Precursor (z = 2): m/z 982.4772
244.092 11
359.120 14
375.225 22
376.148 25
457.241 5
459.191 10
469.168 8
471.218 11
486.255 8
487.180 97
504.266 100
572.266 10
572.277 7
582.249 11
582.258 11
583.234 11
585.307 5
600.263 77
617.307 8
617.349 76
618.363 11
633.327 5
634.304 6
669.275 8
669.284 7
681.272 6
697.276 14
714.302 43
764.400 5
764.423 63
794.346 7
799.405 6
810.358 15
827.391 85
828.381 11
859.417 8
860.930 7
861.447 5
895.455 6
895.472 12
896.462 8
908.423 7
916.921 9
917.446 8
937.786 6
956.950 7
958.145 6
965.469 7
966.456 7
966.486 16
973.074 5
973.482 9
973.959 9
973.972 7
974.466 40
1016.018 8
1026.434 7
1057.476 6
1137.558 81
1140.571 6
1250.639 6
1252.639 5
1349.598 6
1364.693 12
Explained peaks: 375.23 is y3 | 504.27 is y4 | 617.35 is y5 | 764.42 is y6 | 895.46 is y7 | 966.49 is y8 | 1137.56 is y10 | 1250.64 is y11 | 1364.69 is y12 | 860.93 is y15++ | 244.09 is b2 | 359.12 is b3 | 487.18 is b4 | 600.26 is b5 | 714.30 is b6 | 827.39 is b7 | 859.42 is b15++ | 916.92 is b16++ | 486.26 is y4-H2O | 617.31 is y11-NH3++ | 469.17 is b4-H2O | 582.25 is b5-H2O | 583.23 is b5-NH3 | 697.28 is b6-NH3 | 810.36 is b7-NH3 | 908.42 is b16-NH3++ | 572.27 is a5 | 973.48 is precursor-H2O++ | 973.96 is precursor-NH3++ | 471.22 is DQIN internal
Top hit: DQDQINIGNAMFIEKDL - confident
Modified residues: none
Molecular formula: C84H134N22O30S
Precursor mass error: +2.1 ppm
Bond coverage: 14 of 16
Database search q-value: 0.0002
Neutral mass: 1962.940 Da

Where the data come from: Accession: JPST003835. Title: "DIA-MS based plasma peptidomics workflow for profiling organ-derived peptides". This sample is of Mus musculus origin. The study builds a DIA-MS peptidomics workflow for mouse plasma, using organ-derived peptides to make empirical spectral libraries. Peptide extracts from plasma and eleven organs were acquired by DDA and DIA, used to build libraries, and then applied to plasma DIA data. Experimental condition: material: pancreas; extract: endogenous peptide extract. Enzyme: none (no digestion step). Data acquired on timsTOF HT.